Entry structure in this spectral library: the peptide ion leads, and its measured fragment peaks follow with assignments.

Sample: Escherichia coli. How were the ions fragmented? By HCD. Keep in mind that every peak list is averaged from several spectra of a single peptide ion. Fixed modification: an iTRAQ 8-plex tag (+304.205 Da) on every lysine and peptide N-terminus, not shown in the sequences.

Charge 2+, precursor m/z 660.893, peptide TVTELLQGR
(272.174,100)
(1016.582,82)
(201.185,62)
(175.120,52) (y1)
(732.422,44)
(219.195,41)
(418.297,41)
(102.056,41) (Imm-E)
(110.072,32)
(136.077,28)
(145.101,27)
(647.369,27)
(166.103,26)
(915.532,25) (y8)
(923.483,25)
(305.211,25) (intact tag)
(816.462,25) (y7)
(143.101,23)
(586.372,20) (y5)
(603.378,20)
(205.192,20)
(735.423,20) (b4)
(147.110,19)
(388.248,19)
(489.335,19)
(451.319,18)
(406.259,17) (b1)
(203.185,17)
(158.094,16) (y1-NH3)
(141.103,16)
(139.088,15)
(1178.688,15)
(259.095,15)
(651.893,15) (parent-H2O++)
(201.088,15)
(149.118,14)
(163.112,14)
(1048.569,14)
(323.223,14)
(145.111,14)
Match confidence: almost certain

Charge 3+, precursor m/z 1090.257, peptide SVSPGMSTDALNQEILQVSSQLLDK
(259.095,100)
(451.320,99) (y1)
(578.348,68) (b3)
(201.185,66)
(261.102,63)
(219.195,57)
(566.347,46) (y2)
(1094.642,45) (y7)
(491.315,43) (b2)
(679.433,37) (y3)
(1237.610,35) (b10)
(1350.699,33) (b11)
(145.101,32)
(305.212,32) (intact tag)
(404.281,30)
(243.111,29) (internal-NQ)
(863.459,27) (b6)
(1166.569,27) (b9)
(258.111,26) (internal-QE)
(147.109,25)
(372.154,24) (internal-NQE)
(392.246,24) (b1)
(861.426,24)
(101.072,24) (Imm-Q)
(1193.704,24) (y8)
(242.152,23) (internal-LQ)
(796.905,23)
(223.203,23)
(323.222,22)
(792.518,22) (y4)
(143.101,20)
(110.072,19)
(619.309,18)
(358.165,18)
(1007.614,17) (y6)
(149.118,16)
(203.185,16)
(362.233,16)
(199.109,16)
(733.408,16)
Match confidence: almost certain

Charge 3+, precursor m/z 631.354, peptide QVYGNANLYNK
(136.076,100) (Imm-Y)
(433.270,71) (b1)
(259.094,68)
(532.339,54) (b2)
(565.361,45) (y2)
(175.120,36)
(201.184,34)
(451.317,34) (y1)
(219.194,30)
(728.425,29) (y3)
(1051.549,28) (b7)
(469.257,24)
(866.467,22) (b5)
(305.211,18) (intact tag)
(145.101,15)
(257.162,14)
(358.164,14)
(143.100,13)
(752.427,12) (b4)
(205.191,12)
(330.149,12)
(166.102,11)
(147.109,11)
(223.202,10)
(186.088,10) (internal-NA)
(504.344,10) (a2)
(200.140,9)
(203.184,9)
(139.087,9)
(141.103,8)
(172.072,8) (internal-GN)
(149.117,8)
(158.093,8) (internal-NA-CO)
(548.334,8) (y2-NH3)
(938.512,8)
(162.094,7)
(582.820,7)
(696.407,7)
(145.110,7)
(221.195,7)
Match confidence: almost certain

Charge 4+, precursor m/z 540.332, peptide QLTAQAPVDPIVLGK
(161.112,100)
(508.341,84) (y2)
(365.206,55)
(248.144,44)
(451.318,35) (y1)
(110.072,35)
(219.195,34)
(312.158,34) (internal-PVD)
(162.096,29)
(187.091,29)
(608.305,29)
(201.184,28)
(259.094,27)
(433.271,25) (b1)
(621.427,18) (y3)
(917.538,18) (b6)
(101.072,18) (Imm-Q)
(543.782,16)
(303.200,16)
(183.150,15)
(605.395,15)
(166.102,14)
(489.333,14)
(305.213,14) (intact tag)
(153.110,13)
(546.357,13) (b2)
(949.490,13)
(169.135,12)
(143.101,12)
(192.110,12)
(145.101,12)
(802.410,12)
(846.499,11) (b5)
(147.109,11)
(315.200,11)
(223.202,10)
(197.130,10)
(179.123,10)
(720.495,10) (y4)
(205.192,10)
Match confidence: almost certain